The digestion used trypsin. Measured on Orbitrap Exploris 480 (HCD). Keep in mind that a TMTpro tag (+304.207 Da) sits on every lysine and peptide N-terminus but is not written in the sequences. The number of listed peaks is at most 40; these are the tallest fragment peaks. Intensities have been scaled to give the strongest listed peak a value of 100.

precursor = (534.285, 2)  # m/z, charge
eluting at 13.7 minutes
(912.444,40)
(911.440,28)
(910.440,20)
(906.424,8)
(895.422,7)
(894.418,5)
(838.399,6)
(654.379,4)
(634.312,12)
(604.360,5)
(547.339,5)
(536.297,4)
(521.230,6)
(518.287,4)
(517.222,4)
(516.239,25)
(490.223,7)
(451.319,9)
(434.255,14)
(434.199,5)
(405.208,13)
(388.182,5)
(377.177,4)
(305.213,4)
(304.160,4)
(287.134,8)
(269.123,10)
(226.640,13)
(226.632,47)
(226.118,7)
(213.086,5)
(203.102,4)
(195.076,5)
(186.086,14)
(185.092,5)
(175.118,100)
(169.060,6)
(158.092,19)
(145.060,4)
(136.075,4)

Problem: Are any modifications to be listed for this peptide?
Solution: No reportable modification.

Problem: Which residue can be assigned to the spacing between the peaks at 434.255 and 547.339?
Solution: The two peaks differ by 113.084; this matches leucine or isoleucine (L/I), residue mass 113.084.

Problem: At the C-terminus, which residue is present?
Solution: It is arginine (R).

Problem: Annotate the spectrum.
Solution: 175.118 (y1) | 158.092 (y1-NH3) | 434.255 (b1) | 634.312 (y6) | 521.230 (y5) | 547.339 (b2) | 604.360 (b3) | 305.213 (whole tag) | 377.177 (y3)

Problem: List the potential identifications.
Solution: EIGSSDR
How sure: strong
Close rivals: none

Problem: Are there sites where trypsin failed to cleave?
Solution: None present.

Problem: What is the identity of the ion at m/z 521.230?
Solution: m/z 521.230 represents y5, namely the last 5 residues (GSSDR), charge 1+.

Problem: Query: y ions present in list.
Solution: y1, y3, y5 and y6.